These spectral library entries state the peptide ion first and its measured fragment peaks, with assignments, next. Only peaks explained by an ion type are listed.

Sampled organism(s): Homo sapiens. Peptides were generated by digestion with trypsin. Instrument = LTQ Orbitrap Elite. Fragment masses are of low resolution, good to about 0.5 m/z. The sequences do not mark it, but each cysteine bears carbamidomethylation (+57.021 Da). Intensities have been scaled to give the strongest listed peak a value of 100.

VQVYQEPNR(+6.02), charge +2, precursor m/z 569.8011
210.95 8 b(2)-NH3+; 228.03 40 b(2)+; 327.11 27 b(3)+;
392.19 23 y(3)+; 456.46 8 y(7)++; 490.24 12 b(4)+;
520.26 15 y(8)++; 521.24 23 y(4)+; 560.50 93 precursor-H2O++;
618.29 8 b(5)+; 649.32 23 y(5)+; 730.29 5 b(6)-NH3+;
747.35 12 b(6)+; 812.37 61 y(6)+; 813.32 15 y(6)+ M+1;
911.42 100 y(7)+; 912.46 29 y(7)+ M+1
Posterior probability: 0.99